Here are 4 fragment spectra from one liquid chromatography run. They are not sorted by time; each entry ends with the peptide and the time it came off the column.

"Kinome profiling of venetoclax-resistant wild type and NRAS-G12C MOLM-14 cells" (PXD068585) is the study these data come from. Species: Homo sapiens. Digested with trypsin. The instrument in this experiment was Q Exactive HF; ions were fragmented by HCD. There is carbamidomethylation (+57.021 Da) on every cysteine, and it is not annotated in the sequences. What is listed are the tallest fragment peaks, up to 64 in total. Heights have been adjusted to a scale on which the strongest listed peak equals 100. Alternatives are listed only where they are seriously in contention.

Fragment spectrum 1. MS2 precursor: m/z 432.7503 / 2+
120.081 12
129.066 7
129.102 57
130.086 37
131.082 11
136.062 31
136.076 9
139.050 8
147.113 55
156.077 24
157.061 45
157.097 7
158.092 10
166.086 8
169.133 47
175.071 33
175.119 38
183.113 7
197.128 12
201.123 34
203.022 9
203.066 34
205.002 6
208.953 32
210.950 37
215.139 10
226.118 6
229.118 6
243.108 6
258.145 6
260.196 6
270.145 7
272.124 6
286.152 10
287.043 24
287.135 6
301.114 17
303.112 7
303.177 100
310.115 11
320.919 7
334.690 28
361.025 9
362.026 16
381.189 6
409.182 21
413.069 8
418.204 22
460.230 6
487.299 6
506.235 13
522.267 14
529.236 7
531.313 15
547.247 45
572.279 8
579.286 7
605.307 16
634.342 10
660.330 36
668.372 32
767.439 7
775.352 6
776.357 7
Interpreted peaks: 129.102 y1-H2O, 130.086 y1-NH3, 147.113 y1, 169.133 a2, 197.128 b2, 260.196 y2, 272.124 int GDV, 310.115 int HGD, 334.690 y6^2+, 409.182 int VHGD, 506.235 b5, 531.313 y5, 605.307 b6, 668.372 y6, 767.439 y7
Proposed peptide: PVHGDVIK
Estimated confidence: 0.99
Also possible: -
Retention time: 15.8 min

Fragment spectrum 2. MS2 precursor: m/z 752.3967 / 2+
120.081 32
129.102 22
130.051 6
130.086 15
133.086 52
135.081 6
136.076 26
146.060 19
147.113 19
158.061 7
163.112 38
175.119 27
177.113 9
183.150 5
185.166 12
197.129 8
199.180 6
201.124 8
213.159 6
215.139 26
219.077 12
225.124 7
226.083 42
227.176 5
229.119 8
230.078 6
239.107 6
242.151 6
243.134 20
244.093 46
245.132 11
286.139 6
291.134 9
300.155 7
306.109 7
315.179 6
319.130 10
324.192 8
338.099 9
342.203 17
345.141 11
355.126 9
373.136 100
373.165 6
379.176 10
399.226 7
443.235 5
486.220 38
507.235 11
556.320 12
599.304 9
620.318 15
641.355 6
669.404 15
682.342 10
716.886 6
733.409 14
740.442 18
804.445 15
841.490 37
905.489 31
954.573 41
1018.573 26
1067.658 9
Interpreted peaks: 130.051 b1, 175.119 y1, 226.083 b2-H2O, 244.093 b2, 315.179 y3-CH4SO, 345.141 a3, 355.126 b3-H2O, 373.136 b3, 379.176 y3, 443.235 y4-CH4SO, 486.220 b4, 507.235 y4, 556.320 y5-CH4SO, 599.304 b5, 620.318 y5, 669.404 y6-CH4SO, 682.342 b6-H2O, 733.409 y6, 740.442 y7-CH4SO, 804.445 y7, 841.490 y8-CH4SO, 905.489 y8, 954.573 y9-CH4SO, 1018.573 y9, 1067.658 y10-CH4SO
Proposed peptide: [Acetyl]-SNEILTAIIQGM[Oxidation]R
Estimated confidence: 0.90
Also possible: -
Retention time: 127.3 min

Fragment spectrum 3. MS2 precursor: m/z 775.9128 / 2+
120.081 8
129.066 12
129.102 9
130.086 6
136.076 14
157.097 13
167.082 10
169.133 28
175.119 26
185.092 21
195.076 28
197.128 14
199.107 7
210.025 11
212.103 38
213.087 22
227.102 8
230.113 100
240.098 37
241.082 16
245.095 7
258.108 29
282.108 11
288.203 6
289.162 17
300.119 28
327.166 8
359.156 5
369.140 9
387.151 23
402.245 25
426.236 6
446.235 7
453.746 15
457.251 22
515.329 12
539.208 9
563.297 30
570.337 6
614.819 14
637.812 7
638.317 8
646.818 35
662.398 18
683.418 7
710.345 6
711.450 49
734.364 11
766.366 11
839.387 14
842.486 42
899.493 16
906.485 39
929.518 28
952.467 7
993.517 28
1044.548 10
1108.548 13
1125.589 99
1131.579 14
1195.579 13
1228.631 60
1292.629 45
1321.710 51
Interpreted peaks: 175.119 y1, 212.103 b2-H2O, 213.087 b2-NH3, 230.113 b2, 327.166 b3, 426.236 b4, 457.251 y4, 563.297 y10^2+, 570.337 y5, 683.418 y6, 899.493 y8, 1125.589 y10, 1321.710 y12
Proposed peptide: TQPVPESQ[Deamidated]LLPGQR
Estimated confidence: 0.98
Also possible: -
Retention time: 79.7 min

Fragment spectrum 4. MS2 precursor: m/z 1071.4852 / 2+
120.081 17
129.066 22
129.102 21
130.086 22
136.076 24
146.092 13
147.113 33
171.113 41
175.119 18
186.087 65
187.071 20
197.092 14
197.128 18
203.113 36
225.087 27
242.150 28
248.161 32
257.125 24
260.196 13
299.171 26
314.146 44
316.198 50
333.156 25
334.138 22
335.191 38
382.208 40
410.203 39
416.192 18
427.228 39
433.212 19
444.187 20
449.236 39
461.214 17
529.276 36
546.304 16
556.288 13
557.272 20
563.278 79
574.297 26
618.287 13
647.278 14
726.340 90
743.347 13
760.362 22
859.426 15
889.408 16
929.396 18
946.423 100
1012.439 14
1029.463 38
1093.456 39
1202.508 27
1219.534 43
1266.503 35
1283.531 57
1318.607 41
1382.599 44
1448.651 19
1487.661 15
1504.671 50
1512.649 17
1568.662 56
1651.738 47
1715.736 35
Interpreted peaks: 120.081 imm. F, 129.066 int GA, 129.102 y1-H2O, 130.086 y1-NH3, 136.076 imm. Y, 147.113 y1, 171.113 b2, 186.087 int GQ, 187.071 int GE, 242.150 b3, 248.161 y2, 257.125 int AGQ, 299.171 b4, 314.146 int GAGQ, 333.156 int GQF, 334.138 int FGE, 335.191 y3, 410.203 b5-NH3, 427.228 b5, 449.236 y4, 546.304 a6, 556.288 b6-H2O, 557.272 b6-NH3, 563.278 y5, 574.297 b6, 726.340 y6, 760.362 b8, 859.426 b9, 889.408 y7, 929.396 y8-NH3, 946.423 y8, 1029.463 y9-CH4SO, 1093.456 y9, 1219.534 y10-CH4SO, 1266.503 y10-NH3, 1283.531 y10, 1318.607 y11-CH4SO, 1382.599 y11, 1504.671 y13-CH4SO, 1568.662 y13, 1651.738 y14-CH4SO, 1715.736 y14
Proposed peptide: LGAGQFGEVW[Trp->Kynurenin]M[Oxidation]GYYNNSTK
Estimated confidence: 0.90
Also possible: -
Retention time: 110.1 min